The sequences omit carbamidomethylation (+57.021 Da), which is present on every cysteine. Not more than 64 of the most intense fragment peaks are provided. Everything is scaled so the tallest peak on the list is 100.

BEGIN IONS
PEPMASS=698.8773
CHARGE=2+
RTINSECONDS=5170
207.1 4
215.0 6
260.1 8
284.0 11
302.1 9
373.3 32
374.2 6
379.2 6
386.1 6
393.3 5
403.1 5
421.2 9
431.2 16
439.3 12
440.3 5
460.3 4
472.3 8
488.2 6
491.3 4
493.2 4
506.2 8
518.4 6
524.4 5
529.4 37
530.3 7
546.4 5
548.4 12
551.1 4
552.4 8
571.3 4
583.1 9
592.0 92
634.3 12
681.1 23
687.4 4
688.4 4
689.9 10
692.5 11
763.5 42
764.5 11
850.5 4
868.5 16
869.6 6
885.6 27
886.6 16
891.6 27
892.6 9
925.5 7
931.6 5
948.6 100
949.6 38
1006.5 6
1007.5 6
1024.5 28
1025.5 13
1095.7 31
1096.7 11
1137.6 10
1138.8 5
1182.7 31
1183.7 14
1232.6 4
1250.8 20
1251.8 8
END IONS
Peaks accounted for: 215.0 = b2 | 260.1 = y2 | 284.0 = b3-H2O | 302.1 = b3 | 373.3 = y3 | 374.2 = y3 M+1 | 421.2 = a4 | 431.2 = b4-H2O | 472.3 = y4 | 488.2 = b5-H2O | 506.2 = b5 | 529.4 = y5 | 530.3 = y5 M+1 | 548.4 = y10^2+ | 583.1 = y11-H2O^2+ | 592.0 = y11^2+ | 634.3 = b6 | 687.4 = b7-H2O | 689.9 = prec-H2O^2+ | 692.5 = y6 | 763.5 = y7 | 764.5 = y7 M+1 | 850.5 = b8-H2O | 868.5 = b8 | 869.6 = b8 M+1 | 891.6 = y8 | 892.6 = y8 M+1 | 925.5 = b9 | 931.6 = y9-NH3 | 948.6 = y9 | 949.6 = y9 M+1 | 1006.5 = b10-H2O | 1007.5 = b10-NH3 | 1024.5 = b10 | 1025.5 = b10 M+1 | 1095.7 = y10 | 1096.7 = y10 M+1 | 1137.6 = b11 | 1138.8 = b11 M+1 | 1182.7 = y11 | 1183.7 = y11 M+1 | 1232.6 = b12-H2O | 1250.8 = b12 | 1251.8 = b12 M+1
Likeliest peptide: DVSFGQAYGVLIK (99%)
Matched intensity: 83%; Bond coverage: 11 of 12; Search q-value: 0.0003; From protein: Thiol peroxidase (tpx, A0A7V9Z4D3); Protein positions: 110-122; Species: Thermaerobacillus caldiproteolyticus; Observed mass: 1395.740 Da; Order taken from the database: D1-V2

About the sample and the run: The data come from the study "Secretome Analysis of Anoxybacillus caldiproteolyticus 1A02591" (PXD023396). The specimen is from Thermaerobacillus caldiproteolyticus. Conditions of this sample: strain: 1A02591; material: culture supernatant (secretome); medium: casein medium (0.3% casein, 0.2% yeast extract, artificial seawater, pH 7.5); time: 12 h growth at 55°C; extract: TCA/acetone precipitated proteins, trypsin digest; genome: JAEILW000000000. The proteins were cleaved with trypsin. Instrument: LTQ Orbitrap Elite (fragmentation by CID). Expect fragment mass errors of up to 0.5 m/z.